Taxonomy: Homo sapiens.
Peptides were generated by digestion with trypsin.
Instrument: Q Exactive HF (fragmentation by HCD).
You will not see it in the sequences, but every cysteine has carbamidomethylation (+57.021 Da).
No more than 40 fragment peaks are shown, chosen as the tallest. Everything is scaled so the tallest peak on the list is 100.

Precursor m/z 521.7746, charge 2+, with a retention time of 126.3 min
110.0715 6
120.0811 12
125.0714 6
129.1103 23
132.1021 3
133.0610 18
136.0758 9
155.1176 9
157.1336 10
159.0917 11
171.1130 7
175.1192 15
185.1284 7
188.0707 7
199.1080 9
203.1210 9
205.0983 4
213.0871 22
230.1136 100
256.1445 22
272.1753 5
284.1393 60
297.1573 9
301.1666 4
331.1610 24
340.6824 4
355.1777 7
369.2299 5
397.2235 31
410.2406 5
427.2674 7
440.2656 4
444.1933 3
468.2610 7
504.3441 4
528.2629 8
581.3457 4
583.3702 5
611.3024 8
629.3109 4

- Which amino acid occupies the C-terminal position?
  Asparagine (N).

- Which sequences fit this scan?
  IAPWIMTPN 0.99

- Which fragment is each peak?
  y1+ at 133.0610 | y2+ at 230.1136 | y3+ at 331.1610 | b2+ at 185.1284 | b4+ at 468.2610 | b5+ at 581.3457 | y2-NH3+ at 213.0871 | y4-H2O+ at 444.1933 | a2+ at 157.1336 | a4+ at 440.2656 | internal-APW at 355.1777 | internal-PWI at 397.2235 | internal-PWIM at 528.2629 | internal-PWIMT at 629.3109 | W immonium at 159.0917